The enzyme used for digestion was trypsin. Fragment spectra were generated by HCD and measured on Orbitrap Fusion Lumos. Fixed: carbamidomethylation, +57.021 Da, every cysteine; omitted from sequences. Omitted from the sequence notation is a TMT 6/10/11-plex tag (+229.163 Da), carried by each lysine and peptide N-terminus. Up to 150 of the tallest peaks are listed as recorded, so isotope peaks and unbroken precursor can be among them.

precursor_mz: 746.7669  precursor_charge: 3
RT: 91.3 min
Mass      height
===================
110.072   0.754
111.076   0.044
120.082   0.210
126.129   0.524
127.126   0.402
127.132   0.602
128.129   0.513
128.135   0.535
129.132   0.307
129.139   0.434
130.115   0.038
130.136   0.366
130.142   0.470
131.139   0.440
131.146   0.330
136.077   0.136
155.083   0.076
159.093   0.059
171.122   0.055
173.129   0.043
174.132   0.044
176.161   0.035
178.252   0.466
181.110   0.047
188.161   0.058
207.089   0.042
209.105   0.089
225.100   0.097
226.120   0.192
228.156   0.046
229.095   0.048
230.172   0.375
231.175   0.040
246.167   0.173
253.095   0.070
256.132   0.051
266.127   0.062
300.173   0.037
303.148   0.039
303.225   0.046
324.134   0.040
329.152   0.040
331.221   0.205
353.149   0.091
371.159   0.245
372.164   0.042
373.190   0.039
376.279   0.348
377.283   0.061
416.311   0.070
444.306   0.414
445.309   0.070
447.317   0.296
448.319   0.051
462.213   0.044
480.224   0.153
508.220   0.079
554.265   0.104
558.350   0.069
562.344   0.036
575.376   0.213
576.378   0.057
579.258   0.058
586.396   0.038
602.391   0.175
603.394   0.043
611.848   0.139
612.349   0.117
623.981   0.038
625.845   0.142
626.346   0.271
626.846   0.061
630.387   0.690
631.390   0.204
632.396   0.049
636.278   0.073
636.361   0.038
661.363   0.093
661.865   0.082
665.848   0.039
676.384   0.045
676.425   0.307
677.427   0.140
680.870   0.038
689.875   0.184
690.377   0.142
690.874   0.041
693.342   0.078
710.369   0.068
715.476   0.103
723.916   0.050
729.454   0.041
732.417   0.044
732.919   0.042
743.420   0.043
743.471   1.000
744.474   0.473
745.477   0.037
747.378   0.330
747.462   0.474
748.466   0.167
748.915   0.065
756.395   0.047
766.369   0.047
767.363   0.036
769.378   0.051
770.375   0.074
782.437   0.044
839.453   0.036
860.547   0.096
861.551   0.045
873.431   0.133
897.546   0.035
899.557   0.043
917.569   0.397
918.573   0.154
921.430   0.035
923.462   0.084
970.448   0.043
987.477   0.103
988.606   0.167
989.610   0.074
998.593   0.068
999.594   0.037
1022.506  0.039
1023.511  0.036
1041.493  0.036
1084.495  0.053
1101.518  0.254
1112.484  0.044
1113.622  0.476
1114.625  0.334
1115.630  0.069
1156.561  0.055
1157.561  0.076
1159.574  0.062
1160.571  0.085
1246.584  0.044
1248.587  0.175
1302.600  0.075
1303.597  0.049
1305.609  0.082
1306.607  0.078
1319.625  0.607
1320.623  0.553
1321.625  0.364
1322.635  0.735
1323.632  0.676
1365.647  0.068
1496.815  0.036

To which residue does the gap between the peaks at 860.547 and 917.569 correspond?
Here the gap is 57.022, a match for glycine (G) with its residue mass of 57.021.

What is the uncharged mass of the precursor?
Neutral mass: 2237.279 Da; formula: (m/z − 1.00728) × 3.

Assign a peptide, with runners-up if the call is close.
TLWLPGTDHAGIATQAK - 99%

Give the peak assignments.
376.28 y1 | 447.32 y2 | 575.38 y3 | 676.43 y4 | 860.55 y6 | 917.57 y7 | 988.61 y8 | 331.22 b1 | 444.31 b2 | 630.39 b3 | 743.47 b4 | 897.55 b6 | 998.59 b7 | 1113.62 b8 | 625.85 b9++ | 661.36 b10++ | 689.88 b11++ | 558.35 y3-NH3 | 729.45 y5-H2O | 899.56 y7-H2O | 611.85 y10-H2O++ | 680.87 b11-H2O++ | 303.23 a1 | 416.31 a2 | 602.39 a3 | 715.48 a4 | 155.08 internal-PG | 181.11 internal-HA-CO | 209.11 internal-HA | 225.10 internal-DH-CO | 253.10 internal-DH | 256.13 internal-PGT | 266.13 internal-HAG | 300.17 internal-LW | 324.13 internal-DHA | 371.16 internal-PGTD | 508.22 internal-PGTDH | 579.26 internal-PGTDHA | 110.07 immonium H | 159.09 immonium W | 230.17 intact tag | 126.13 reporter | 127.13 reporter | 127.13 reporter | 128.13 reporter | 128.14 reporter | 129.13 reporter | 129.14 reporter | 130.14 reporter | 130.14 reporter | 131.14 reporter | 131.15 reporter | 111.08 immonium H 13C | 231.18 intact tag 13C | 372.16 internal-PGTD 13C | 377.28 y1 13C | 445.31 b2 13C | 448.32 y2 13C | 576.38 y3 13C | 603.39 a3 13C | 612.35 y10-H2O++ 13C | 631.39 b3 13C | 632.40 b3 13C2 | 661.87 b10++ 13C | 677.43 y4 13C | 690.38 b11++ 13C | 690.87 b11++ 13C2 | 744.47 b4 13C | 745.48 b4 13C2 | 861.55 y6 13C | 918.57 y7 13C | 989.61 y8 13C | 999.59 b7 13C | 1114.63 b8 13C | 1115.63 b8 13C2

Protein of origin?
Valine--tRNA ligase (valS, B8FVG4), residues 79 to 95.

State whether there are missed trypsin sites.
No.

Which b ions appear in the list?
b1, b2, b3, b4, b6, b7, b8, b9, b10 and b11.